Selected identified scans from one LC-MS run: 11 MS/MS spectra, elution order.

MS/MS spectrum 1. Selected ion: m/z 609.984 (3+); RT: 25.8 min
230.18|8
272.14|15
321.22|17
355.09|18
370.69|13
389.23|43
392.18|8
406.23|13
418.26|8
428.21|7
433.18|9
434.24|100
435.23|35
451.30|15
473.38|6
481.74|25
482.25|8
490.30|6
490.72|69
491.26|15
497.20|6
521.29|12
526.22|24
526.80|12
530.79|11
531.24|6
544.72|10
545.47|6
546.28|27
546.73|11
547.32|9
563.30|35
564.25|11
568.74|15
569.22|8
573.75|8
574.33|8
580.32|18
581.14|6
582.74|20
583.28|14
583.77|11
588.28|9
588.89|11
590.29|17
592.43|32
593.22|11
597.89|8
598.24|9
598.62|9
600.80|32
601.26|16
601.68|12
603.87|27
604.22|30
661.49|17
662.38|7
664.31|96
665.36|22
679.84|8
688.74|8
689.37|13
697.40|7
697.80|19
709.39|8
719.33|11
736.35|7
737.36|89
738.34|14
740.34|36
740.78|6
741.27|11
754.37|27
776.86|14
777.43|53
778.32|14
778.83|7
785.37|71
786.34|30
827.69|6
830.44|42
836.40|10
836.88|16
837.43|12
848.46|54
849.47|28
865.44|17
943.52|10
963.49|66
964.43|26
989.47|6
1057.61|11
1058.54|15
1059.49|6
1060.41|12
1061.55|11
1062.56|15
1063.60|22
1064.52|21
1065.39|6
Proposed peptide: ESSEK[+304.2071]DALTQYPR (prob. 99%)
Monoisotopic mass: 1826.9335 Da; Matched intensity: 38%
Peak identities: 272.14: y2, 435.23: y3, 563.30: y4, 664.31: y5, 777.43: y6, 389.23: y6(2+), 848.46: y7, 963.49: y8, 433.18: b4, 865.44: b5, 490.72: b6(2+), 526.22: b7(2+), 582.74: b8(2+), 697.40: b10(2+), 778.83: b11(2+), 827.69: b12(2+), 418.26: y3-NH3, 546.28: y4-NH3, 473.38: y8-H2O(2+), 837.43: a5, 604.22: prec-H2O(3+), 564.25: y4 13C, 665.36: y5 13C, 778.32: y6 13C, 849.47: y7 13C, 964.43: y8 13C

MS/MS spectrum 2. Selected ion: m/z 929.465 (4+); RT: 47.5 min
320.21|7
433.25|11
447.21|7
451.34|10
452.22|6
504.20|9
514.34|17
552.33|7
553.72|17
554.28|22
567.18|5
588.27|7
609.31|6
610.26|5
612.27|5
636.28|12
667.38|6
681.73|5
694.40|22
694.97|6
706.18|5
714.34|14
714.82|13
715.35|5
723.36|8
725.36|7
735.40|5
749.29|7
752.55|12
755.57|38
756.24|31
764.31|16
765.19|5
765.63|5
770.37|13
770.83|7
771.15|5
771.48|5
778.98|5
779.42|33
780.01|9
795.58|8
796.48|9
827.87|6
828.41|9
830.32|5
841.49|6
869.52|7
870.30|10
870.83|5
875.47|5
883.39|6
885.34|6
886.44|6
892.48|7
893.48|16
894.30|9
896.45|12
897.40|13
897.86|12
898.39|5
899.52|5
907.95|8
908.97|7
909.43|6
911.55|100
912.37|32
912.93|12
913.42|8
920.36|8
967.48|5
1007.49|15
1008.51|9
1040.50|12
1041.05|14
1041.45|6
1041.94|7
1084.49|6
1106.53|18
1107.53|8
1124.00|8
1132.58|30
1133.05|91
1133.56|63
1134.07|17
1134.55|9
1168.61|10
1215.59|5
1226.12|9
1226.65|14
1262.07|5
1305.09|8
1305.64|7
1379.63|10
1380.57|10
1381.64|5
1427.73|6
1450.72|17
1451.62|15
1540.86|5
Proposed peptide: [+304.2071]-TDDQENVSADAPSPAQEN[+0.9840]GEK[+304.2071]GEFHK[+304.2071] at M+1 (prob. 90%)
Monoisotopic mass: 3712.8274 Da; Matched intensity: 37%
Peak identities: 451.34: y1, 735.40: y3, 770.37: y8(2+), 892.48: y10(2+), 1041.05: y13(2+), 694.40: y13(3+), 723.36: y14(3+), 1133.05: y15(2+), 755.57: y15(3+), 1168.61: y16(2+), 779.42: y16(3+), 1226.12: y17(2+), 1305.09: y19(2+), 870.30: y19(3+), 636.28: b3, 764.31: b4, 893.48: b5, 1007.49: b6, 1106.53: b7, 1379.63: b10, 1450.72: b11, 875.47: b5-H2O, 433.25: y1-H2O or y4(2+), 765.19: b4 13C, 894.30: b5 13C, 1008.51: b6 13C, 1107.53: b7 13C, 1380.57: b10 13C, 1451.62: b11 13C

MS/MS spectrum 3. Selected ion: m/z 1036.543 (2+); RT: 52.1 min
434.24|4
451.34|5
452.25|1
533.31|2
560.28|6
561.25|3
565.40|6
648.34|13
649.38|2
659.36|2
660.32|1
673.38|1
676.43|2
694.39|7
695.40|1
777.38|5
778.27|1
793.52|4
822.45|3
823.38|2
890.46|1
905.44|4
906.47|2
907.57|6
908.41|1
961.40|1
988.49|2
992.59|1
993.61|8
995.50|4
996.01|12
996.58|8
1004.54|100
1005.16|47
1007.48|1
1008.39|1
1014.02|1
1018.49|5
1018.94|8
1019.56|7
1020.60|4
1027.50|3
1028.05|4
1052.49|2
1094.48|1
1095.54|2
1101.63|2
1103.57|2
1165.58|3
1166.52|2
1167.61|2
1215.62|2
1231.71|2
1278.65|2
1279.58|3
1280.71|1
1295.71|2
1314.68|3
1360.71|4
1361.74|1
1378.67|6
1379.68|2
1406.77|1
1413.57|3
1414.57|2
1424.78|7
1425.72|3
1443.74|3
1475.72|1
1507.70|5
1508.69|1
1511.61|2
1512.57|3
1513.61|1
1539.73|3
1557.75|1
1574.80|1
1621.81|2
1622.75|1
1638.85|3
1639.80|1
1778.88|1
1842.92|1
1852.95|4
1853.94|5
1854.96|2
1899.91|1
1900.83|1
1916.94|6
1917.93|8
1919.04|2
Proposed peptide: [+304.2071]-EVDEQM[+15.9949]LNVQ[+0.9840]NK[+304.2071] (prob. 98%)
Monoisotopic mass: 2071.0753 Da; Matched intensity: 27%
Peak identities: 451.34: y1, 565.40: y2, 694.39: y3, 793.52: y4, 907.57: y5, 1295.71: y8, 1424.78: y9, 1539.73: y10, 1638.85: y11, 434.24: b1, 533.31: b2, 648.34: b3, 777.38: b4, 905.44: b5, 1052.49: b6, 1165.58: b7, 1279.58: b8, 1378.67: b9, 1507.70: b10, 1360.71: b9-H2O, 1027.50: prec-H2O(2+), 452.25: y1 13C, 649.38: b3 13C, 695.40: y3 13C, 778.27: b4 13C, 906.47: b5 13C, 908.41: y5 13C, 1166.52: b7 13C, 1280.71: b8 13C, 1379.68: b9 13C, 1425.72: y9 13C, 1508.69: b10 13C, 1639.80: y11 13C

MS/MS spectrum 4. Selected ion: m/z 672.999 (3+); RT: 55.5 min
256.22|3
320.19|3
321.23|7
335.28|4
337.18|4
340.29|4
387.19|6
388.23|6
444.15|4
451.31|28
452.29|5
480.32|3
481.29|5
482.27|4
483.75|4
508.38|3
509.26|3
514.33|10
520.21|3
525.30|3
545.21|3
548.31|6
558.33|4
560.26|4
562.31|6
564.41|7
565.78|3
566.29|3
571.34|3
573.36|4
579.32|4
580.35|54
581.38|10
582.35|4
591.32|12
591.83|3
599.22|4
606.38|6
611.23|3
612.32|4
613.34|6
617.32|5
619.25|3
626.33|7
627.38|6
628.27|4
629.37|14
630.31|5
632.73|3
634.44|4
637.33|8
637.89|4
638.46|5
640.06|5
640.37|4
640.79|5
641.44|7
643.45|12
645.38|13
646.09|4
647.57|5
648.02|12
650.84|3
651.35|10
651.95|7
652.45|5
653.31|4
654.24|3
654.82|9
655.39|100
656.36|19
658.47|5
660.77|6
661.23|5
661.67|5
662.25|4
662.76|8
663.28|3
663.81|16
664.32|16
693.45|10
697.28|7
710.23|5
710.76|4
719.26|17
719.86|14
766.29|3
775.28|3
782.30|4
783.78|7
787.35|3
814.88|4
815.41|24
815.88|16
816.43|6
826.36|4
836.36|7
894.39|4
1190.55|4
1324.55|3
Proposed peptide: DEAQTQYSQC[+57.0215]LIEK[+304.2071] (prob. 99%)
Monoisotopic mass: 2015.9795 Da; Matched intensity: 39%
Peak identities: 451.31: y1, 580.35: y2, 693.45: y3, 591.32: y7(2+), 444.15: b4, 545.21: b5, 836.36: b7, 1324.55: b11, 719.26: b12(2+), 663.81: y8-H2O(2+), 655.39: b6-H2O, 645.38: a6, 452.29: y1 13C, 581.38: y2 13C, 656.36: b6-H2O 13C

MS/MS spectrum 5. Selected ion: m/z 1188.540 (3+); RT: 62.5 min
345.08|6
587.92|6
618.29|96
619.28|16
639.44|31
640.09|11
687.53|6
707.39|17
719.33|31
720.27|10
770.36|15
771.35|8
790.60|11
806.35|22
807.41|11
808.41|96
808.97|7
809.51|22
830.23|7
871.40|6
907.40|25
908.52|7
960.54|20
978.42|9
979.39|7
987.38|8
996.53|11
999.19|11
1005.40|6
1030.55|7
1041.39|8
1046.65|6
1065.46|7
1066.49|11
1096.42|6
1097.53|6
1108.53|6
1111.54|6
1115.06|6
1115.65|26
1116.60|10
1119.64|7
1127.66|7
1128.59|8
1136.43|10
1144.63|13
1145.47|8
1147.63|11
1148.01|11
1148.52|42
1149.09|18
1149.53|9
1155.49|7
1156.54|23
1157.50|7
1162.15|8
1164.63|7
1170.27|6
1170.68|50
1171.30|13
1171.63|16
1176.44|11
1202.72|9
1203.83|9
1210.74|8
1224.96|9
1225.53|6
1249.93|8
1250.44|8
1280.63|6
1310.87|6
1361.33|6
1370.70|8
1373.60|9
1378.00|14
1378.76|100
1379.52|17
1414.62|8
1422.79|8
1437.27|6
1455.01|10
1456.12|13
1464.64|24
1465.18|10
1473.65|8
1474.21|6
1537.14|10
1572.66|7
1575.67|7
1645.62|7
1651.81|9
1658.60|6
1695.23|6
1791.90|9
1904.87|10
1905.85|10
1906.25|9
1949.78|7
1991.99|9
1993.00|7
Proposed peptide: [+304.2071]-SVSETPPLSGNDTDSLSC[+57.0215]DSGSSATSTPC[+57.0215]VSR at M+1 (prob. 95%)
Monoisotopic mass: 3561.6008 Da; Matched intensity: 41%
Peak identities: 618.29: y5, 719.33: y6, 806.35: y7, 907.40: y8, 978.42: y9, 1065.46: y10, 1658.60: y16, 987.38: y19(2+), 1224.96: y24(2+), 1378.00: y27(2+), 1537.14: y30(2+), 707.39: b4, 808.41: b5, 1115.65: b8, 1202.72: b9, 1373.60: b11, 1791.90: b15, 1904.87: b16, 1991.99: b17, 996.53: b17(2+), 1249.93: b22(2+), 1422.79: b26(2+), 1473.65: b27(2+), 1695.23: b31(2+), 1097.53: b8-H2O, 1572.66: b13-NH3, 619.28: y5 13C, 720.27: y6 13C, 807.41: y7 13C, 908.52: y8 13C, 979.39: y9 13C, 1116.60: b8 13C, 1905.85: b16 13C, 1993.00: b17 13C

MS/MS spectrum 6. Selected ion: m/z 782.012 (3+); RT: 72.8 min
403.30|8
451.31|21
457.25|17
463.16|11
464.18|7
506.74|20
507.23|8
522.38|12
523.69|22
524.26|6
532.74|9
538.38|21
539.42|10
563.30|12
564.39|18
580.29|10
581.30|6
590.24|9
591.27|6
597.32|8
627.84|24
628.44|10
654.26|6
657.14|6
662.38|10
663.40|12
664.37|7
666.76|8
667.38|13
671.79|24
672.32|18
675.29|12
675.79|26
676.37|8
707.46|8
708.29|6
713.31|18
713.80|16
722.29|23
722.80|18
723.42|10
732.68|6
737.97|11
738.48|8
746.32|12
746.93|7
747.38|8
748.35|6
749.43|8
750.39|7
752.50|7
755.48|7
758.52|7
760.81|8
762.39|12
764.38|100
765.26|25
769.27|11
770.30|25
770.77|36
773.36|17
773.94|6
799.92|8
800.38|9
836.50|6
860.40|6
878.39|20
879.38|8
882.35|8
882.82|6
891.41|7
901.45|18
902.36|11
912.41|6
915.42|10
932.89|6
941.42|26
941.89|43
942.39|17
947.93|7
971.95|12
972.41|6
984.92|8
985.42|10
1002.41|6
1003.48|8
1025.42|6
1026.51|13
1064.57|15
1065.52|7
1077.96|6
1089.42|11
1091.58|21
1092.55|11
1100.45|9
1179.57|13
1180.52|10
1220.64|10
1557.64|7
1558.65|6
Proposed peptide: [+304.2071]-NDQDTWDYTNPNLSGQGD (prob. 90%)
Monoisotopic mass: 2343.0212 Da; Matched intensity: 21%
Peak identities: 463.16: y5, 901.45: y9, 1002.41: y10, 662.38: b3, 878.39: b5, 1064.57: b6, 1179.57: b7, 722.29: b9(2+), 1557.64: b10, 941.89: b13(2+), 984.92: b14(2+), 769.27: y8-H2O, 860.40: b5-H2O, 770.77: b10-H2O(2+), 879.38: b5 13C, 902.36: y9 13C, 1065.52: b6 13C, 1180.52: b7 13C, 1558.65: b10 13C

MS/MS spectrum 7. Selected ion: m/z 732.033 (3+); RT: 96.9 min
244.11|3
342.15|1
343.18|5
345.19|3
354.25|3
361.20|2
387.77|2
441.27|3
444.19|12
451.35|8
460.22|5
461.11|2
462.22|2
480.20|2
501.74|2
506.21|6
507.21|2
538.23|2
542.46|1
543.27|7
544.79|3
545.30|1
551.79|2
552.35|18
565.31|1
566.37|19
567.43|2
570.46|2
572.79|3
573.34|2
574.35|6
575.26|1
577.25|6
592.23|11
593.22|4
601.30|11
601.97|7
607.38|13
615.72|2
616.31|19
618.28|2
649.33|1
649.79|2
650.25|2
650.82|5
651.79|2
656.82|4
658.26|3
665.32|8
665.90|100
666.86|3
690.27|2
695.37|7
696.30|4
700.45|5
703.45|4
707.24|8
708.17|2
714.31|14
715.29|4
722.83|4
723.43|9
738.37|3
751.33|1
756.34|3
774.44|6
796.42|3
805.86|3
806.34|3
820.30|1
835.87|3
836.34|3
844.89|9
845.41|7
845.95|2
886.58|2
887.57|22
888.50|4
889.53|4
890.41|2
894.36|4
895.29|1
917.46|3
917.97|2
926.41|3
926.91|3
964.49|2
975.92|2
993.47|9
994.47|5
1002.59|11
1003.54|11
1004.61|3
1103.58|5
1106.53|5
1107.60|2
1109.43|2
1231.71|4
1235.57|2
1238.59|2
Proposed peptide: DQVYPQYVIEYTEDK[+304.2071] (prob. 99%)
Monoisotopic mass: 2193.0802 Da; Matched intensity: 27%
Peak identities: 451.35: y1, 566.37: y2, 695.37: y3, 601.30: y7(2+), 650.82: y8(2+), 844.89: y11(2+), 244.11: b2, 343.18: b3, 506.21: b4, 894.36: b7, 993.47: b8, 1106.53: b9, 1235.57: b10, 618.28: b10(2+), 592.23: y7-H2O(2+), 723.43: y9-H2O(2+), 714.31: b6-NH3, 507.21: b4 13C, 567.43: y2 13C, 696.30: y3 13C, 715.29: b6-NH3 13C, 895.29: b7 13C, 994.47: b8 13C, 1107.60: b9 13C

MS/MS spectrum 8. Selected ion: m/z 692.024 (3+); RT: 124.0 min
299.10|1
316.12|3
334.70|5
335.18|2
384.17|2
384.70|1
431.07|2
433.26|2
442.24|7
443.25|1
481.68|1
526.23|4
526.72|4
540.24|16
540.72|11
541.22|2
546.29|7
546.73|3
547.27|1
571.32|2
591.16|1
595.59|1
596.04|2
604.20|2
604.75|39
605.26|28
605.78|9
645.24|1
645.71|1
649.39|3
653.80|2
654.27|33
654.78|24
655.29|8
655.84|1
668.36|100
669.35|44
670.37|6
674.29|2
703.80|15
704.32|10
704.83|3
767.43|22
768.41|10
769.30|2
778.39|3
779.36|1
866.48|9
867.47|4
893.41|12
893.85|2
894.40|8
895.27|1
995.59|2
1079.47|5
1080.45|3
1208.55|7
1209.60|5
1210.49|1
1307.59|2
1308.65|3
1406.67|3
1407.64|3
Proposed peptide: [+304.2071]-QLCEDWEVVPEPVAR (prob. 99%)
Monoisotopic mass: 2073.0526 Da; Matched intensity: 70%
Peak identities: 442.24: y4, 571.32: y5, 668.36: y6, 334.70: y6(2+), 767.43: y7, 384.17: y7(2+), 866.48: y8, 433.26: b1, 546.29: b2, 649.39: b3, 778.39: b4, 893.41: b5, 1079.47: b6, 540.24: b6(2+), 1208.55: b7, 604.75: b7(2+), 1307.59: b8, 654.27: b8(2+), 1406.67: b9, 703.80: b9(2+), 443.25: y4 13C, 669.35: y6 13C, 768.41: y7 13C, 779.36: b4 13C, 867.47: y8 13C, 1080.45: b6 13C, 1209.60: b7 13C

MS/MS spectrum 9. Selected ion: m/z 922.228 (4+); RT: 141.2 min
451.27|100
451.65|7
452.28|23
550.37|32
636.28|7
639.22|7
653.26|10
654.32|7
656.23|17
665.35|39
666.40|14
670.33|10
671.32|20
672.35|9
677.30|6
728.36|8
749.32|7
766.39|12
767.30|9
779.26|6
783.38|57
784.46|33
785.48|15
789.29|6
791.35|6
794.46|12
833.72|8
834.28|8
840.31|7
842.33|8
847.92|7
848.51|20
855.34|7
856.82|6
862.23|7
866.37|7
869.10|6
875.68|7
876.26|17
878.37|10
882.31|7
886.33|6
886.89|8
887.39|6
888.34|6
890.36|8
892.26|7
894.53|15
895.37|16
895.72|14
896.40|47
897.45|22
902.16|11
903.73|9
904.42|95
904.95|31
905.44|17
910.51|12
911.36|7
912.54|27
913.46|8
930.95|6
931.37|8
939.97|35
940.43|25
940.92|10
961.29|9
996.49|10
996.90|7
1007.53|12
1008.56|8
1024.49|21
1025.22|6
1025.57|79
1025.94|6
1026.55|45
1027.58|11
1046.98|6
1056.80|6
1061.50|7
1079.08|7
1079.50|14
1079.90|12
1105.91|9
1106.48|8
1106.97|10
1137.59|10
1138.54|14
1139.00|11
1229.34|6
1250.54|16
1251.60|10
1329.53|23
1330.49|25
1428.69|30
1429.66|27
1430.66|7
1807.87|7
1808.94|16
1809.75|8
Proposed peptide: STLQQLLQLPQGEEEIPEQIANTETTEDVK[+304.2071] (prob. 90%)
Monoisotopic mass: 3684.8906 Da; Matched intensity: 42%
Peak identities: 451.27: y1, 550.37: y2, 665.35: y3, 794.46: y4, 996.49: y6, 939.97: y14(2+), 1061.50: y16(2+), 671.32: b6, 912.54: b8, 1025.57: b9, 1250.54: b11, 783.38: b14(2+), 847.92: b15(2+), 1807.87: b16, 904.42: b16(2+), 1138.54: b20(2+), 878.37: y5-NH3, 653.26: b6-H2O, 766.39: b7-H2O, 894.53: b8-H2O, 1007.53: b9-H2O, 666.40: y3 13C, 672.35: b6 13C, 913.46: b8 13C, 1251.60: b11 13C

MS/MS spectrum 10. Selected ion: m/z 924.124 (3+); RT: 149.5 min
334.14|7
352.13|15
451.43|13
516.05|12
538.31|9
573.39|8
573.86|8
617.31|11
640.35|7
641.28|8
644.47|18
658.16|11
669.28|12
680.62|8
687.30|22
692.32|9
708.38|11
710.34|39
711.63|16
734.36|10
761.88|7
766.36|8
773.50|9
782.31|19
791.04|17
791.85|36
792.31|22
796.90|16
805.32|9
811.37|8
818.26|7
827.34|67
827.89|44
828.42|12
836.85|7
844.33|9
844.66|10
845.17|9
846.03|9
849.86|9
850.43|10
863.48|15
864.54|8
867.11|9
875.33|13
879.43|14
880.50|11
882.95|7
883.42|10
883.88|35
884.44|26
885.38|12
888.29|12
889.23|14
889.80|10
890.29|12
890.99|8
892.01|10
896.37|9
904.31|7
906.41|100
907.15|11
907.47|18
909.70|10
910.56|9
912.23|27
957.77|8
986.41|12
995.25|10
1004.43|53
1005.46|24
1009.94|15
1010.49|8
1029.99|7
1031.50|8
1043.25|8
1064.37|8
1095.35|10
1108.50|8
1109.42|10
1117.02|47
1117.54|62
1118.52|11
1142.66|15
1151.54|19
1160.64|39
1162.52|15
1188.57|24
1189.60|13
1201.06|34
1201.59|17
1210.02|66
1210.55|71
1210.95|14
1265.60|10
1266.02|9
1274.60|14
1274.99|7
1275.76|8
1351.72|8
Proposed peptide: [+304.2071]-LLLEEEDSDAYALN[+0.9840]HTLSVEGF (prob. 95%)
Monoisotopic mass: 2769.3557 Da; Matched intensity: 41%
Peak identities: 352.13: y3, 538.31: y5, 889.23: y8, 1004.43: y9, 1117.54: y10, 1188.57: y11, 1351.72: y12, 644.47: b3, 773.50: b4, 1031.50: b6, 710.34: b10(2+), 791.85: b11(2+), 827.34: b12(2+), 883.88: b13(2+), 1009.94: b15(2+), 1117.02: b17(2+), 1160.64: b18(2+), 1210.55: b19(2+), 1274.60: b20(2+), 334.14: y3-H2O, 734.36: y7-H2O, 986.41: y9-H2O, 818.26: b12-H2O(2+), 1201.06: b19-H2O(2+), 1005.46: y9 13C, 1118.52: y10 13C, 1189.60: y11 13C

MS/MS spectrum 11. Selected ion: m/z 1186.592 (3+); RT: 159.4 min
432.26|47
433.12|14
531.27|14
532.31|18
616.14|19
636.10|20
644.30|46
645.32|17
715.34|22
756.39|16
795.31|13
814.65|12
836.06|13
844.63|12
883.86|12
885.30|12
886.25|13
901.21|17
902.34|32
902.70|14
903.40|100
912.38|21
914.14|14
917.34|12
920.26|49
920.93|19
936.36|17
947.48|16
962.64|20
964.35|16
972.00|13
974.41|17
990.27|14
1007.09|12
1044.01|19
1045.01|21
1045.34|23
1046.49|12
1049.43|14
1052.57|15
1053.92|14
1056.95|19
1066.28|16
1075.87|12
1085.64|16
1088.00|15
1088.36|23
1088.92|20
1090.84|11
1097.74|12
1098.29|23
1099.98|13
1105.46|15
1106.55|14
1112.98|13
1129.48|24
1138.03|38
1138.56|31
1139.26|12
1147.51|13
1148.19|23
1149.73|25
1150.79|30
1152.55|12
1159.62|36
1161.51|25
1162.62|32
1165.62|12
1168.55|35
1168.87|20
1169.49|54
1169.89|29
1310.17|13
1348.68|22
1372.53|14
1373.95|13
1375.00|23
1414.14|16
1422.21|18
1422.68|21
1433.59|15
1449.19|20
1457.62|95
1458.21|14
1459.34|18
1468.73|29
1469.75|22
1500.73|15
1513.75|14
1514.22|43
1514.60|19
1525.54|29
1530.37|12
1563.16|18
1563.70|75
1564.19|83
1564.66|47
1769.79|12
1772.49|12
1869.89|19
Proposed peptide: [+304.2071]-EGPPAAEEGPASAGEDVDLLSVAEM[+15.9949]VALVEQR at M+1 (prob. 90%)
Monoisotopic mass: 3555.7575 Da; Matched intensity: 26%
Peak identities: 432.26: y3, 531.27: y4, 644.30: y5, 715.34: y6, 1161.51: y10, 1045.34: y19(2+), 1159.62: y22(2+), 756.39: b5, 1085.64: b8, 1468.73: b13, 1525.54: b14, 1769.79: b16, 1105.46: b20(2+), 1457.62: b27(2+), 1514.22: b28(2+), 1563.70: b29(2+), 433.12: y3 13C, 645.32: y5 13C, 1469.75: b13 13C

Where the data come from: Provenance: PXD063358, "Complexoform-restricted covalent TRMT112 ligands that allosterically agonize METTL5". Species: Homo sapiens. Sample details: strain: Ramos; material: cells; extract: streptavidin enrichment of probe-labelled proteins (protein-directed ABPP); method: TMT multiplex, MS3, Orbitrap; multiplexed conditions: DMSO or competitors FWG-1A, FWG-1B, FWG-2A, FWG-2B (50 µM, 3 h) followed by alkyne probes FWG-3A, FWG-3B, FWG-4A, FWG-4B (10 µM, 1 h); fraction: 04. Proteins were proteolysed with trypsin. The technique used to fragment the peptides was CID. Fragment m/z values are accurate only to about 0.5.